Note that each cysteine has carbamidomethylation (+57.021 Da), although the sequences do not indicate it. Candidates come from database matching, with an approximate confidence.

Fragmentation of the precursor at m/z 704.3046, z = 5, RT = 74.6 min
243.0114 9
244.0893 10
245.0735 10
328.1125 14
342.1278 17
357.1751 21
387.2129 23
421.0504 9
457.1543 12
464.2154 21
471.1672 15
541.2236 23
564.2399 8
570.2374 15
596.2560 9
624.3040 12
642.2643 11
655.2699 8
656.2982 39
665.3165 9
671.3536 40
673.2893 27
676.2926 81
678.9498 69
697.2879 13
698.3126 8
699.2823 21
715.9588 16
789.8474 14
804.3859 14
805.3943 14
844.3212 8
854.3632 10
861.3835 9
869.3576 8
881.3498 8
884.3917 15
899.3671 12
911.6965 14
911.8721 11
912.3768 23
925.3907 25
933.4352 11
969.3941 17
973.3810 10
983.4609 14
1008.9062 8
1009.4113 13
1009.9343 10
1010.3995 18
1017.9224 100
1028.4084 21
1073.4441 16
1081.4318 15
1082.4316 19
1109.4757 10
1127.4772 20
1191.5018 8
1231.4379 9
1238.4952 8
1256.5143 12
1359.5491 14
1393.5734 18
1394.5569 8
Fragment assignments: {"y4": 464.2154, "y6": 676.2926, "y7": 804.3859, "y8": 933.4352, "y10": 1191.5018, "y10++": 596.2560, "y12": 1393.5734, "y12++": 697.2879, "y14++": 789.8474, "y15++": 854.3632, "y16++": 911.8721, "y17++": 969.3941, "y18++": 1017.9224, "y18+++": 678.9498, "y19++": 1082.4316, "y24+++": 911.6965, "b3": 357.1751, "y18-H2O++": 1008.9062, "y18-NH3++": 1009.4113, "y19-H2O++": 1073.4441, "b10-NH3": 1109.4757, "b11-NH3": 1238.4952, "internal EN": 244.0893, "internal ED": 245.0735, "internal PDD": 328.1125, "internal PED": 342.1278, "internal EPDD": 457.1543, "internal PEDE": 471.1672, "internal PEDEV": 570.2374, "internal PDDEGK": 642.2643, "internal PEDEVE": 699.2823, "y16++ M+1": 912.3768}
Top candidate: NLENEGKPEDEVEPDDEGKSDEEEKPDMEGK
Match probability: 90%
Modifications: none
Formula: C142H221N37O65S
Share of listed intensity explained: 58%
Bond coverage: 14 of 30
Order taken from the database: N1-E3, N4-K7, P8-V12, G18-K19, S20-D21, P26-D27, M28-K31

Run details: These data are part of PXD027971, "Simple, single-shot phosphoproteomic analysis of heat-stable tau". Organisms in this study: Macaca mulatta and Rattus norvegicus. Recorded for this sample: material: dorsolateral prefrontal cortex; time: 19.5 years of age; age group: aged, low tau phosphorylation; extract: heat-stable fraction, TiO2 phosphopeptide enrichment. Enzyme used for proteolysis: trypsin. Instrument | Q Exactive.